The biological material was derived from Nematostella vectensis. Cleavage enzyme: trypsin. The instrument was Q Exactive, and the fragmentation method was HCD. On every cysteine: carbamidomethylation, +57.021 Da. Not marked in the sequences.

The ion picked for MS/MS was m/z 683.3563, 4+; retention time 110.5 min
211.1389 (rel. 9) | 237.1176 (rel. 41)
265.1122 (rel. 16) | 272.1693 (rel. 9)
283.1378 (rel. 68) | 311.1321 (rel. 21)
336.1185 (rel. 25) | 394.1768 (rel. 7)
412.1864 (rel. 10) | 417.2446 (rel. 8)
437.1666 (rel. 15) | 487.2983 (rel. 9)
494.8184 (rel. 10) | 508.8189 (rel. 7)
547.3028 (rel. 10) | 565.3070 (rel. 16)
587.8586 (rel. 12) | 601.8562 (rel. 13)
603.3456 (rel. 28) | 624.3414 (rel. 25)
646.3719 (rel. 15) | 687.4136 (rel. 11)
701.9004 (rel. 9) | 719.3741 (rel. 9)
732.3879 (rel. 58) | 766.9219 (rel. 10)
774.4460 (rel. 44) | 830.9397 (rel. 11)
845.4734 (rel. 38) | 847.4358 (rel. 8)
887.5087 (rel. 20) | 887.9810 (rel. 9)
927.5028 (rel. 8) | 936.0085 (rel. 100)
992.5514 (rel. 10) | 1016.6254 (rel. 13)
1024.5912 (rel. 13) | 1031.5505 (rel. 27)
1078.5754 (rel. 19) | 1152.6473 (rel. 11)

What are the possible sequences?
FYTYGDIPLEEHLQHISSLALQR, probable

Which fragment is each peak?
int(YGD) at 336.1185, b_3-H2O+ at 394.1768, b_3+ at 412.1864, int(TYGD) at 437.1666, y_4+ at 487.2983, y_16+++ at 624.3414, y_6+ at 687.4136, y_12++ at 701.9004, int(PLEEHL) at 719.3741, y_7+ at 774.4460, y_14++ at 830.9397, y_16-NH3++ at 927.5028, y_16++ at 936.0085, y_17++ at 992.5514, y_9+ at 1024.5912, y_19++ at 1078.5754, y_10+ at 1152.6473